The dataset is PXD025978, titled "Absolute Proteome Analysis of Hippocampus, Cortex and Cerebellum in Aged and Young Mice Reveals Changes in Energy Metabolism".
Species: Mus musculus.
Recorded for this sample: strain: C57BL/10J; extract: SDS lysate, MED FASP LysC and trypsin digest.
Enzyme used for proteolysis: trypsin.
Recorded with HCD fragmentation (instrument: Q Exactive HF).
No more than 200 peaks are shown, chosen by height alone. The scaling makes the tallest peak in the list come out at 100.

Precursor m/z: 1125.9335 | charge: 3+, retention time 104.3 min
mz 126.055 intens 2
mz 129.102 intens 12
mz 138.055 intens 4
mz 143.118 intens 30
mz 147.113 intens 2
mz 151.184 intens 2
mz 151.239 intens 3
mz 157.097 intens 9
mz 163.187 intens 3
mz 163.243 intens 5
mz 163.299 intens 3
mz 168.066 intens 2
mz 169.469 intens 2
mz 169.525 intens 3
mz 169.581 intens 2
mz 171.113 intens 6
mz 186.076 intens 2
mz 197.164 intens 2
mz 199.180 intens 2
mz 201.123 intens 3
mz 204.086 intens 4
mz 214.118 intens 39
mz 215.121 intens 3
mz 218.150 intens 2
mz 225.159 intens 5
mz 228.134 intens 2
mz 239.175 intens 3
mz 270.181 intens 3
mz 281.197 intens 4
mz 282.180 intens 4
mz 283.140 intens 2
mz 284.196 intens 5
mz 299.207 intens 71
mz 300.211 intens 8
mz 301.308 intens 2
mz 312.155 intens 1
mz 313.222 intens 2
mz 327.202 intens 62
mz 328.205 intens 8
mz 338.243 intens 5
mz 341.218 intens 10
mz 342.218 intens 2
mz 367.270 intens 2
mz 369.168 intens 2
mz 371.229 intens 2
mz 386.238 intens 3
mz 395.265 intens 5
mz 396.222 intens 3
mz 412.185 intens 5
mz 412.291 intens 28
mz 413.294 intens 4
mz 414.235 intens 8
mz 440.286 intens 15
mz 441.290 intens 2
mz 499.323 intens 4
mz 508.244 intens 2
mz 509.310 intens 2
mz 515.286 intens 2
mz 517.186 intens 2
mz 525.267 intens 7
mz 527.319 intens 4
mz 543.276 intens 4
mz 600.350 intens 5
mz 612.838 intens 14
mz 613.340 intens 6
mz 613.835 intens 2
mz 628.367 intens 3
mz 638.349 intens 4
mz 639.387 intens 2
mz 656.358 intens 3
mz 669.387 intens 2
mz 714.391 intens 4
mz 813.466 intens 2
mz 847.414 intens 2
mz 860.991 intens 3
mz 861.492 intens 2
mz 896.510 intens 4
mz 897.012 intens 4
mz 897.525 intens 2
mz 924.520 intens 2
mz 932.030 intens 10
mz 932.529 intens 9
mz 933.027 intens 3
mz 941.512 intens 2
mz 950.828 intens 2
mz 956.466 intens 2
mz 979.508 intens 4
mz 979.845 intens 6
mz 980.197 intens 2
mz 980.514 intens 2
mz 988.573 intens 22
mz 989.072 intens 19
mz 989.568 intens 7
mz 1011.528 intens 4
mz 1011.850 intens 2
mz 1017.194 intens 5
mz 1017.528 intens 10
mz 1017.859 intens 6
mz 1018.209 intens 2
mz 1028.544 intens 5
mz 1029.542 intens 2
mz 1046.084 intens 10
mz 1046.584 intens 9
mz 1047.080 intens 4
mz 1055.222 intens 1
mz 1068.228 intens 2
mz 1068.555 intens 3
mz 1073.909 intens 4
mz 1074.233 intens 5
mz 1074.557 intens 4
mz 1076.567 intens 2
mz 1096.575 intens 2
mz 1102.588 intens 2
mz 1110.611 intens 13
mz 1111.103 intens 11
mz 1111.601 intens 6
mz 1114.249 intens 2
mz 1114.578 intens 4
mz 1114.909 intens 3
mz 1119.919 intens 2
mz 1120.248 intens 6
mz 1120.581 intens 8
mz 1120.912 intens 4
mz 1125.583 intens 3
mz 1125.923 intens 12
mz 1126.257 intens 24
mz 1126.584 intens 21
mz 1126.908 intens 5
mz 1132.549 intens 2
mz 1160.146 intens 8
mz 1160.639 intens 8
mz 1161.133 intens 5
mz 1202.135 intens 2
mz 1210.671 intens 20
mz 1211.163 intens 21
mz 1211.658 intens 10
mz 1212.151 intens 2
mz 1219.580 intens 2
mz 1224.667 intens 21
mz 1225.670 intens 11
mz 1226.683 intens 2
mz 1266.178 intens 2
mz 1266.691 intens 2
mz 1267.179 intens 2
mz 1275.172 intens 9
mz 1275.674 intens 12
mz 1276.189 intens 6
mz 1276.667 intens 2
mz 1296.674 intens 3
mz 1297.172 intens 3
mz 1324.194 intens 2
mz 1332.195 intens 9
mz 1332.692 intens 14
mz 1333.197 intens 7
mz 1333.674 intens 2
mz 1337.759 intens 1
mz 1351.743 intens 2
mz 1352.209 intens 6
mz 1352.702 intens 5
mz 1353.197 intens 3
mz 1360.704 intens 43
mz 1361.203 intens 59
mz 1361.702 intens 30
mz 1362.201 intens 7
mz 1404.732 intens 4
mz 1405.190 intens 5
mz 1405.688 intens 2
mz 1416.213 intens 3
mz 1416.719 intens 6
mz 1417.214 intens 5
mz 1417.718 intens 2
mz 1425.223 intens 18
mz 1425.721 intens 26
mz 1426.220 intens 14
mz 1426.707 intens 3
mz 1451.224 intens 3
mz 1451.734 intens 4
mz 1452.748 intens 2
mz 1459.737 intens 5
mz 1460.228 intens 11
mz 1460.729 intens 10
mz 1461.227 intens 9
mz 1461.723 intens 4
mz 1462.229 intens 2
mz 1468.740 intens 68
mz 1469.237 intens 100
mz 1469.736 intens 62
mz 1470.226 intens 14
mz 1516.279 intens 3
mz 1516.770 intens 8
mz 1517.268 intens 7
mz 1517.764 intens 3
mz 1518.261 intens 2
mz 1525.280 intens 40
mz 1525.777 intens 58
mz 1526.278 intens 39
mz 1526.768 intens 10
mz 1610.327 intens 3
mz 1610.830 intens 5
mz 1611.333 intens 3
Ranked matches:
#1 GVGIISEGNETVEDIAARLNIPVSQVNPREAK	0.99
Intensity explained: 83%; Protein match: Sodium/potassium-transporting ATPase subunit alpha-2 (Atp1a2, Q6PIE5); Position in protein: 627-658; Neutral mass: 3374.779 Da; Residues the ladder does not order: G1-V2, R18-N20, P22-V23, P28-E30
Matched peaks:
mz,ion
1469.237,y27++ M+1
299.207,a4+
1468.740,y27++
327.202,b4+
1469.736,y27++ M+2
1361.203,y25++ M+1
1525.777,y28++ M+1
1360.704,y25++
1525.280,y28++
214.118,b3+
1526.278,y28++ M+2
1361.702,y25++ M+2
143.118,int(GI-CO)
412.291,a5+
1425.721,y26++ M+1
988.573,y18++
1211.163,y22++ M+1
1224.667,y11+
1210.671,y22++
989.072,y18++ M+1
1425.223,y26++
440.286,b5+
1470.226,y27++ M+3
1426.220,y26++ M+2
612.838,y11++
1332.692,y24++ M+1
1110.611,y20++
1275.674,y23++ M+1
129.102,a2+
1460.228,y27-NH3++
1111.103,y20++ M+1
1225.670,y11+ M+1
1211.658,y22++ M+2
1460.729,y27-NH3++ M+1
341.218,int(LNI)
932.030,y17++
1526.768,y28++ M+3
1046.084,y19++
1275.172,y23++
1461.227,y27-NH3++ M+2
157.097,b2+
1332.195,y24++
1046.584,y19++ M+1
932.529,y17++ M+1
414.235,int(VSQV)
1160.639,y21++ M+1
328.205,b4+ M+1
1120.581,p-NH3+++ M+1
1160.146,y21++
300.211,a4+ M+1
1516.770,y28-NH3++
1517.268,y28-NH3++ M+1
989.568,y18++ M+2
1362.201,y25++ M+3
1333.197,y24++ M+2
1111.601,y20++ M+2
613.340,y11++ M+1
1120.248,p-NH3+++
171.113,int(GI)
1352.209,y25-NH3++
1416.719,y26-H2O++ M+1
1352.702,y25-NH3++ M+1
284.196,int(GII)
1417.214,y26-H2O++ M+2
1161.133,y21++ M+2
1610.830,y30++ M+1
600.350,y5+
1459.737,y27-H2O++
1028.544,y9+
897.012,y16++ M+1
896.510,y16++
1011.528,y9-NH3+
714.391,y6+
1073.909,y30+++
1461.723,y27-NH3++ M+3
499.323,a6+
527.319,b6+
638.349,b7-H2O+
413.294,a5+ M+1
1120.912,p-NH3+++ M+2
1047.080,y19++ M+2
860.991,y15++
933.027,y17++ M+2
656.358,b7+
1416.213,y26-H2O++
1516.279,y28-H2O++
1517.764,y28-NH3++ M+2
1611.333,y30++ M+2
215.121,b3+ M+1
201.123,y2-NH3+
628.367,a7+
1353.197,y25-NH3++ M+2
270.181,int(VGI)
1610.327,y30++
1119.919,p-H2O+++
1266.691,y23-H2O++ M+1
441.290,b5+ M+1
371.229,int(GIIS)
509.310,b6-H2O+
861.492,y15++ M+1
228.134,int(LN)
813.466,y7+
956.466,b10+
1212.151,y22++ M+3
1226.683,y11+ M+2
1266.178,y23-H2O++
1076.567,b21++
669.387,y12++
1029.542,y9+ M+1
1202.135,y22-NH3++
342.218,int(LNI) M+1
147.113,y1+
1417.718,y26-H2O++ M+3
218.150,y2+
1518.261,y28-NH3++ M+3
941.512,y8+
1337.759,y12+